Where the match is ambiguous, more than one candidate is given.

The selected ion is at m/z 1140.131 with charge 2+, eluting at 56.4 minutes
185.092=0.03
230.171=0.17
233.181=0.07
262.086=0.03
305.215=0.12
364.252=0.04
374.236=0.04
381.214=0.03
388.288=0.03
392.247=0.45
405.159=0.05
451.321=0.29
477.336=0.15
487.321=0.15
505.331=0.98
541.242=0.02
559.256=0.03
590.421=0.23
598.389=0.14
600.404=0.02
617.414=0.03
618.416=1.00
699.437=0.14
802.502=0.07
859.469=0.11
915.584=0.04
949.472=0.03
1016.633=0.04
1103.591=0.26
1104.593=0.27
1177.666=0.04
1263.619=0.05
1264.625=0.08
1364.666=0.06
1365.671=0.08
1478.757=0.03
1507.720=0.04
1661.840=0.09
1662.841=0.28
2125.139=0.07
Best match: (+304.21)-SLIPSITC(+57.02)PFC(+57.02)TFK(+304.21), secure, 99%
PTMs: a TMTpro tag on the N-terminus, carbamidomethylation on C8, carbamidomethylation on C11 and a TMTpro tag on K14
Explained intensity: 84%
Source protein: Zinc finger protein 217 (ZNF217, O75362)
Position in protein: 705-718
Taxon: Homo sapiens
Residues the ladder does not order: P4-S5, P9-F10
Explained peaks: 451.321 = y1, 598.389 = y2, 699.437 = y3, 859.469 = y4, 1103.591 = y6, 1263.619 = y7, 1364.666 = y8, 1661.840 = y11, 392.247 = b1, 505.331 = b2, 618.416 = b3, 802.502 = b5, 915.584 = b6, 1016.633 = b7, 487.321 = b2-H2O, 600.404 = b3-H2O, 364.252 = a1, 477.336 = a2, 590.421 = a3, 185.092 = PS internal, 262.086 = TC(+57.02) internal, 405.159 = C(+57.02)PF internal, 559.256 = PSITC(+57.02) internal, 305.215 = whole tag, 1104.593 = y6 M+1, 1365.671 = y8 M+1

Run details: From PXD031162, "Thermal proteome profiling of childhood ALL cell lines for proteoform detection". Source organism: Homo sapiens. Recorded for this sample: material: cells; health: childhood B cell precursor acute lymphoblastic leukemia; extract: soluble protein after heat treatment; fraction: 56. Cleaved with trypsin. Instrument: Q Exactive HF (fragmentation by HCD).